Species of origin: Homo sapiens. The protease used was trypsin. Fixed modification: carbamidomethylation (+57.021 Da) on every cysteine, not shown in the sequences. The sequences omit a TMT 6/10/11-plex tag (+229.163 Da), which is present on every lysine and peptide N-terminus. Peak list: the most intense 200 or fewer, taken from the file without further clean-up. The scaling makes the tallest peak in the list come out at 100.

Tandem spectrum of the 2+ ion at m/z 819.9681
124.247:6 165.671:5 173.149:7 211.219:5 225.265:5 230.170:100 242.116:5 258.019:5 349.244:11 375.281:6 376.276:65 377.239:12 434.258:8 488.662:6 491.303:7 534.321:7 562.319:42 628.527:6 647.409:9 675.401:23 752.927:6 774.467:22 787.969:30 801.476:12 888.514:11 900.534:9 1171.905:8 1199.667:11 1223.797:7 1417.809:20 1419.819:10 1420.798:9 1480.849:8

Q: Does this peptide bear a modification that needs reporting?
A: Yes. On the peptide: oxidation on M7.

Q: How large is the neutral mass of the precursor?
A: 1637.922 Da, calculated as (m/z − 1.00728) × 2.

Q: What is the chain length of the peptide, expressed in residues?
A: It has 10 residues.

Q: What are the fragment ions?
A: 230.170 -> cleaved tag, 349.244 -> a1, 376.276 -> y1, 377.239 -> b1, 434.258 -> b2, 491.303 -> y2, 534.321 -> a3, 562.319 -> b3, 647.409 -> a4, 675.401 -> b4, 774.467 -> b5, 787.969 -> prec-64^2, 888.514 -> b6, 900.534 -> y6-64, 1199.667 -> b9-64

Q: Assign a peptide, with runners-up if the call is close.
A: FGQIVNM[Oxidation]LDK
Confidence: very strong

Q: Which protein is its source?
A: Ephrin type-A receptor 4 (EPHA4, P54764), residues 871 to 880.

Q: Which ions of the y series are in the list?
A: y1 and y2.